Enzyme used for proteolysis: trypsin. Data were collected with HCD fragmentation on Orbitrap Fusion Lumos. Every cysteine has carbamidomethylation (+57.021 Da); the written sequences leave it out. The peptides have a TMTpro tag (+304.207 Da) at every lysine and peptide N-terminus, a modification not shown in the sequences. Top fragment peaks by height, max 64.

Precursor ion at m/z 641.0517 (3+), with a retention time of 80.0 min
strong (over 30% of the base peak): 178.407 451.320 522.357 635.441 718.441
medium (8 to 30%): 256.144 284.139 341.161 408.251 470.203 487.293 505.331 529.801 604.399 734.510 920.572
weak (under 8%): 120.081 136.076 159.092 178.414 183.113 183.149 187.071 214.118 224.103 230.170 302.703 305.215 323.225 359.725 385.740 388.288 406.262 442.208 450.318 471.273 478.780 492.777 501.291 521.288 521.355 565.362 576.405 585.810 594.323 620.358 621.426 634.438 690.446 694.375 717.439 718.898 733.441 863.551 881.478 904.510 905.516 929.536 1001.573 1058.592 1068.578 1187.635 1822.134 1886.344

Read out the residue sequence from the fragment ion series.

The precursor appears at m/z 641.0517 with charge 3+; its neutral mass is 1920.133 Da.

y ladder, starting at 19.018 for water plus a proton, read from the C-terminus:
y1 451.320: +432.302 = K(+304.21)
y2 522.357: +71.037 = A
y3 635.441: +113.084 = L/I
y4 734.510: +99.069 = V
y5 863.551: +129.041 = E
y6 920.572: +57.021 = G
From the end of the y ladder to the whole peptide (MH+): 1000.57 = a stretch of undetermined residues

The b ions, taken from the N-terminus, build up from a proton (1.007):
b1 406.262: +405.255 = T with the terminal +304.21
b2 505.331: +99.069 = V
b3 604.399: +99.068 = V
b4 718.441: +114.042 = N
b6 1001.573: +283.132 = maybe P + W; order not shown
b7 1058.592: +57.019 = G
b8 1187.635: +129.043 = E

From these steps alone: TVVN<283.132>GEVLAK. Any L could be I.

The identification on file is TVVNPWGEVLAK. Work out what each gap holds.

- PW: calculated 283.132, observed 283.132
The peptide's calculated mass is 1920.133 Da.

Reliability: near certain
Ion assignments: 159.092 -> W immonium, 187.071 -> GE internal, 214.118 -> VN internal, 256.144 -> PW-28 internal, 284.139 -> PW internal, 305.215 -> whole tag, 341.161 -> PWG internal, 406.262 -> b1, 451.320 -> y1, 470.203 -> PWGE internal, 505.331 -> b2, 522.357 -> y2, 576.405 -> a3, 604.399 -> b3, 635.441 -> y3, 690.446 -> a4, 718.441 -> b4, 734.510 -> y4, 863.551 -> y5, 920.572 -> y6, 1001.573 -> b6, 1058.592 -> b7, 1187.635 -> b8